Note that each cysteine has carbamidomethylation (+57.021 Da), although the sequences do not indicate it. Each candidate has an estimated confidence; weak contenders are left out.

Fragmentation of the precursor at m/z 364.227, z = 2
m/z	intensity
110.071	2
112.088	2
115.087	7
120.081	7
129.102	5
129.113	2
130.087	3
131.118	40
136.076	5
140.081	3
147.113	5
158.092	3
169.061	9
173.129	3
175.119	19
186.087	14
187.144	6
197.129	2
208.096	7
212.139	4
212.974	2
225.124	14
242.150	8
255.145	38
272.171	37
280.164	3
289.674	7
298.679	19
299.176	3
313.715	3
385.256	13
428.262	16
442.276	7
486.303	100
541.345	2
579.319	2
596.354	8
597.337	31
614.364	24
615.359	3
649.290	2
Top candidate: LGATIPR
Probability correct: 0.98
Formula: C32H58N10O9; Theoretical neutral mass: 726.4388 Da; Protein match: ATP-dependent zinc metalloprotease FtsH (ftsH, S7WM49); Protein's organism: Acinetobacter junii
Assignments: 175.12 is y1, 272.17 is y2, 385.26 is y3, 486.30 is y4, 614.36 is y6, 242.15 is b3, 158.09 is y1-NH3, 255.15 is y2-NH3, 596.35 is y6-H2O, 597.34 is y6-NH3, 298.68 is y6-H2O²⁺, 112.09 is R-NH3 immonium, 129.11 is R immonium

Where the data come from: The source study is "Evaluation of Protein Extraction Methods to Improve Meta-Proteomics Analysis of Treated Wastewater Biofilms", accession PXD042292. The sample was digested using trypsin. Acquired on Q Exactive HF.